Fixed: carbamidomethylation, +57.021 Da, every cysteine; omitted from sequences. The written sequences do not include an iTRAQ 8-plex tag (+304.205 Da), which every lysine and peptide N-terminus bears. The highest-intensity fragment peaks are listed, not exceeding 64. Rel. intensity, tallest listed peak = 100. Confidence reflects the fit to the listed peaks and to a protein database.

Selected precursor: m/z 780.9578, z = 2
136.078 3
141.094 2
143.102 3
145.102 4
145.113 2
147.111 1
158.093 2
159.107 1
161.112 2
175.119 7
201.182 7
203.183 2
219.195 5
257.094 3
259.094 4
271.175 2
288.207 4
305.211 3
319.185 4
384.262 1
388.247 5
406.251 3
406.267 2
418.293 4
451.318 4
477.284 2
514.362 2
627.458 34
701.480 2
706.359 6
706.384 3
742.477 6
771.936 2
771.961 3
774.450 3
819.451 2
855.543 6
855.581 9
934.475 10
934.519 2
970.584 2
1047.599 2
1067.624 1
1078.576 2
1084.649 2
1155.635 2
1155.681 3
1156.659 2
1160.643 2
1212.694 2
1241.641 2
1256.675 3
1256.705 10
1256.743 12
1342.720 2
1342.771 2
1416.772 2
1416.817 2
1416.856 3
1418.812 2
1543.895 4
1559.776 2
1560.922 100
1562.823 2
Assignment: TANDLN(+0.98)LLILR
Match confidence: 0.99
Error: -11.5 ppm
Fragment assignments: 158.09 (y1-NH3), 175.12 (y1), 271.18 (y2-NH3), 288.21 (y2), 305.21 (whole tag), 384.26 (y3-NH3), 406.27 (b1), 477.28 (y8-NH3 2+), 514.36 (y4), 627.46 (y5), 706.36 (b4), 742.48 (y6), 771.96 (parent-H2O 2+), 819.45 (b5), 855.58 (y7), 934.48 (b6), 970.58 (y8), 1067.62 (y9-NH3), 1084.65 (y9), 1155.68 (y10), 1160.64 (b8), 1256.71 (b9-NH3), 1560.92 (parent)

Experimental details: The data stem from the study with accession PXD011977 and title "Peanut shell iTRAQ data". The sample under study is from Arachis hypogaea. Conditions of this sample: run type: fraction series; material: shell; extract: high-pH reversed-phase peptide fraction; itraq channels: mixed treatment conditions. The peptides result from digestion with trypsin. The experiment used TripleTOF 5600 as its mass spectrometer.